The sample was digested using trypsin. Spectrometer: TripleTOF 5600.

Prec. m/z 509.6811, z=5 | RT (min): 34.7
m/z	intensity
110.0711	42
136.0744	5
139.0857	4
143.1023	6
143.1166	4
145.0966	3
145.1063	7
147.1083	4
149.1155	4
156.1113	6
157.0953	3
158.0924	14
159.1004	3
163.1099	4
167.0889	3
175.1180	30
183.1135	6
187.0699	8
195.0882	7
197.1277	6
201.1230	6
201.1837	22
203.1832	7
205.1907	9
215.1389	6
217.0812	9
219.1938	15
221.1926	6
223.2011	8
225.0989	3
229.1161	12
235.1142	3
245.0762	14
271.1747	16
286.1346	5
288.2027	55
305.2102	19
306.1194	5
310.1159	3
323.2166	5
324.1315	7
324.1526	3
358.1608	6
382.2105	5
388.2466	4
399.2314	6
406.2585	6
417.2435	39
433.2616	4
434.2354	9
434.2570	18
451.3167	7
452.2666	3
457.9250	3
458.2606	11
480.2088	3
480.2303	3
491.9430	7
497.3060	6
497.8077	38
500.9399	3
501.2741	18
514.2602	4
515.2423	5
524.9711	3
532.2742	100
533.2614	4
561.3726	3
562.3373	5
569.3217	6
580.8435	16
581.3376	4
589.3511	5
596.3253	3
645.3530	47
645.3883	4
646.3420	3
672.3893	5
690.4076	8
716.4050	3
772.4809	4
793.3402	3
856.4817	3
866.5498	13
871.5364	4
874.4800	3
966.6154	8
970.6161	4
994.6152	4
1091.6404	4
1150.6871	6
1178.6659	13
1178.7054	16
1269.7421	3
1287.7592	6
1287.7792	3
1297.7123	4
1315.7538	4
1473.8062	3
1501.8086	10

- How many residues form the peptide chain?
  Its length is 17 residues.

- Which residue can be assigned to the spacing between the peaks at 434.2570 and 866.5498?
  Gap 432.2928: lysine (K) with an iTRAQ 8-plex tag, residue mass 432.3003.

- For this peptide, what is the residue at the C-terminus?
  Arginine, written R.

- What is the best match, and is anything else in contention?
  (+304.21)-EK(+304.21)QPSHGEVEGLLDEIR, confident

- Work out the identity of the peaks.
  110.07: immonium H, 158.09: y1-NH3, 175.12: y1, 187.07: internal GE, 195.09: internal HG, 201.12: internal EV-CO, 217.08: internal DE-CO, 225.10: internal SH, 229.12: internal EV, 245.08: internal DE, 271.17: y2-NH3, 288.20: y2, 305.21: intact tag, 306.12: internal HGE-H2O, 324.13: internal HGE, 358.16: internal EVE, 399.23: y3-H2O, 406.26: a1, 417.24: y3, 434.26: b1, 458.26: b7(3+), 497.81: b3(2+), 501.27: b8(3+), 514.26: y4-H2O, 515.24: y4-NH3, 532.27: y4, 580.84: b5-H2O(2+), 581.34: b5-NH3(2+), 596.33: b11(3+), 645.35: y5, 866.55: b2, 966.62: a3, 994.62: b3, 1091.64: b4, 1178.71: b5, 1287.76: a6, 1315.75: b6, 1501.81: b8

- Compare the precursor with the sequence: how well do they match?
  From the calculated m/z, 509.6834, an error of -4.5 ppm follows.

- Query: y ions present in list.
  y1, y2, y3, y4 and y5.

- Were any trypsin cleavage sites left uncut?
  Cleavage was missed after K2, for a total of 1.

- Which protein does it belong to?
  Galectin-3-binding protein (LGALS3BP, A0ABI7Y9R3), residues 333 to 349.